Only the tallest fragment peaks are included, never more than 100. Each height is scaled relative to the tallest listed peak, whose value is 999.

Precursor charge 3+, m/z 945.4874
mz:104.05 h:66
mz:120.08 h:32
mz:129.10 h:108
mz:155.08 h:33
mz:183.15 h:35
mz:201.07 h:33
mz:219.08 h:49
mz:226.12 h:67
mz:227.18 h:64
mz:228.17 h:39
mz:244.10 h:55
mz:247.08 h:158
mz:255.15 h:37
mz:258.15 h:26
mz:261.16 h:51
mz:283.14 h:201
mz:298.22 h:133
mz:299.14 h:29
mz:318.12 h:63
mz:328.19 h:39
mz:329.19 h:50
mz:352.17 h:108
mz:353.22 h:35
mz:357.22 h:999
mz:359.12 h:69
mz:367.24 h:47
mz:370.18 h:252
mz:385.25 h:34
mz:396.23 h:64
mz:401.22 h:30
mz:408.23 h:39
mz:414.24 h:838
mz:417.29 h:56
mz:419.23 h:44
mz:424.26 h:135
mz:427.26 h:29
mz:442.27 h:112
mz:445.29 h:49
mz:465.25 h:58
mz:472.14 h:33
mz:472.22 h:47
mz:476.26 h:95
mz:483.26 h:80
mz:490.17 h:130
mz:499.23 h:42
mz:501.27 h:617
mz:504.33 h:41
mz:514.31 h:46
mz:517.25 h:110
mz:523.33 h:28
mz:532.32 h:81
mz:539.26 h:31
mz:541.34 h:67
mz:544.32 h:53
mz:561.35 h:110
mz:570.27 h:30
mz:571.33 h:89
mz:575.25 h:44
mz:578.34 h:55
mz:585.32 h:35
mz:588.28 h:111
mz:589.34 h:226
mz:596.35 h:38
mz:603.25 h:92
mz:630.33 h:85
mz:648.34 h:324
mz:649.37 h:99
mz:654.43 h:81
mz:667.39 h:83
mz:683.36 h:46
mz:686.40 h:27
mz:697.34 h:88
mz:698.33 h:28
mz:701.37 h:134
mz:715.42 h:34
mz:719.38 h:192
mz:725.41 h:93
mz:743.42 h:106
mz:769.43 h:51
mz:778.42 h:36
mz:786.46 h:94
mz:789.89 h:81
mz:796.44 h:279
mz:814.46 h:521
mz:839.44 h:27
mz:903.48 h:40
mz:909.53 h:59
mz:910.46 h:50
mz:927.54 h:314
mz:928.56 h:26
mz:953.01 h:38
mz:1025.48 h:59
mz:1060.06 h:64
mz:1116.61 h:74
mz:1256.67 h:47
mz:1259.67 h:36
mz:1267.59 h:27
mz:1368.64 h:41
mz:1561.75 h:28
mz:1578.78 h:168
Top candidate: MDAGDIIDVVKVPITNQDNVGTMFNK (confidence 0.99)
Modifications: none; Calculated mass: 2833.3990 Da; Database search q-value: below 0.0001; Protein match: Methionyl-tRNA formyltransferase (fmt, A0AB35FYJ5); Organism: Leuconostoc gelidum; Order taken from the database: M1-D2, G4-D5, D8-V9, K11-V12, P13-I14, N16-Q17, N19-V20, G21-M23, N25-K26
Labelled peaks:
261.16  y2
408.23  y3
697.34  y6
910.46  y8
1025.48  y9
1267.59  y11
1368.64  y12
1578.78  y14
789.89  y14^2
903.48  y16^2
953.01  y17^2
1060.06  y19^2
1116.61  y20^2
247.08  b2
318.12  b3
490.17  b5
603.25  b6
1256.67  b12
129.10  y1-H2O
1561.75  y14-NH3
698.33  b7-H2O
219.08  a2
575.25  a6
104.05  immonium M
120.08  immonium F

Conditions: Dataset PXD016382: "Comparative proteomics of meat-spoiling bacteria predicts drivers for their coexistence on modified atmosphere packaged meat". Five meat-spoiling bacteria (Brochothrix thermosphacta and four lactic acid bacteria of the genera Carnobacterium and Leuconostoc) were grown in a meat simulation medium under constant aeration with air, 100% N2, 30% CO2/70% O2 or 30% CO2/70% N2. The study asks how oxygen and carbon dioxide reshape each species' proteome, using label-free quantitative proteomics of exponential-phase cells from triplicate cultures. Sample conditions: material: bacterial cells; medium: meat simulation medium; time: exponential growth phase. Proteins were cut into peptides with trypsin. The instrument was Q Exactive HF-X, and the fragmentation method was HCD.